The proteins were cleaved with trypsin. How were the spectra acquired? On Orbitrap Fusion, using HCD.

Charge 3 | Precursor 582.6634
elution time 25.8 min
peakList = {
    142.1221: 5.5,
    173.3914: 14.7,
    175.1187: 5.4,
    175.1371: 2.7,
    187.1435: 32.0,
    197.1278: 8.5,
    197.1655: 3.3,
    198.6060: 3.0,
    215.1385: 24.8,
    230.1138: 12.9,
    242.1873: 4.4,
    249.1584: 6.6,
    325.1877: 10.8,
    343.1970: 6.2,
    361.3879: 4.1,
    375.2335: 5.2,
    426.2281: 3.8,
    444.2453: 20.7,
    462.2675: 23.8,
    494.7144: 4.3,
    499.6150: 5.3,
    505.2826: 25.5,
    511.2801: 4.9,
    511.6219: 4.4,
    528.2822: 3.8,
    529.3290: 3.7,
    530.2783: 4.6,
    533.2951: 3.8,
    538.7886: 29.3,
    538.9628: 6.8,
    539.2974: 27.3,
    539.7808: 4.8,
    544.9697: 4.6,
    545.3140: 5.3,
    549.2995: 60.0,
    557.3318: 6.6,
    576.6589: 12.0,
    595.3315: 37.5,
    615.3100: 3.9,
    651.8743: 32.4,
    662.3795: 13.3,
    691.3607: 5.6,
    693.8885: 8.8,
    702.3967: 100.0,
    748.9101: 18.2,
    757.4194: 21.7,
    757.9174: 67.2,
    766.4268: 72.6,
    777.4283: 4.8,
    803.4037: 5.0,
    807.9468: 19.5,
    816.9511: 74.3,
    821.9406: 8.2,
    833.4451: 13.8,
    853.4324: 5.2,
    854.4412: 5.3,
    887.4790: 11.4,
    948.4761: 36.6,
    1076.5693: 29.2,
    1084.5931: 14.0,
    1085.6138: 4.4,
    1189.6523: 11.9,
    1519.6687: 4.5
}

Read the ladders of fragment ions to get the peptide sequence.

The precursor at m/z 582.6634 with charge 3+ has a neutral mass of 1744.968 Da.

The y series goes from the C-terminus, and its starting value is water plus a proton (19.018):
y1 175.1187: +156.1009 = R
y3 375.2335: +200.1148 = a gap that may be L/I + S, or T + V (this step gives no order)
y4 462.2675: +87.0340 = S
y5 549.2995: +87.0320 = S
y6 662.3795: +113.0800 = L/I
y8 833.4451: +171.0656 = a gap that may be G + N (this step gives no order)
y9 948.4761: +115.0310 = D
y10 1076.5693: +128.0932 = K
y11 1189.6523: +113.0830 = L/I
Going from the last y ion to the whole peptide (MH+): 556.32 = an unassigned stretch

b series (read from the N-terminus; start 1.007, a proton):
b2 215.1385: +214.1312 = a gap that may be L/I + T (this step gives no order)
b3 343.1970: +128.0585 = Q
b4 444.2453: +101.0483 = T
b5 557.3318: +113.0865 = L/I
b ion 1084.5931: +527.2613 = an unassigned stretch

Reading, N- to C-terminus: <gap 214.1312>QTLLKD<gap 171.0656>LSS<gap 200.1148>R (unresolved stretches are given as masses). L stands for leucine or isoleucine, which have the same mass.

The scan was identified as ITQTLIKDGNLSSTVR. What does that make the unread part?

IT accounts for the 214.1312 gap (calc. 214.132).
GN accounts for the 171.0656 gap (calc. 171.064).
TV accounts for the 200.1148 gap (calc. 200.116).
Calculated mass 1744.968 Da; observed 1744.968 Da.

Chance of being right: 0.99
Annotated peaks: y1 (175.1187) | y3 (375.2335) | y4 (462.2675) | y5 (549.2995) | y6 (662.3795) | y8 (833.4451) | y9 (948.4761) | y10 (1076.5693) | y10 2+ (538.7886) | y11 (1189.6523) | y11 2+ (595.3315) | y12 2+ (651.8743) | y13 2+ (702.3967) | y14 2+ (766.4268) | y15 2+ (816.9511) | y15 3+ (544.9697) | b2 (215.1385) | b3 (343.1970) | b4 (444.2453) | b5 (557.3318) | b10 (1084.5931) | y10-NH3 2+ (530.2783) | y13-NH3 2+ (693.8885) | y14-H2O 2+ (757.4194) | y14-NH3 2+ (757.9174) | y15-H2O 2+ (807.9468) | b2-H2O (197.1278) | b3-H2O (325.1877) | b15-H2O 2+ (777.4283) | a2 (187.1435) | p-H2O 3+ (576.6589) | int(TQ) (230.1138) | int(IK) (242.1873)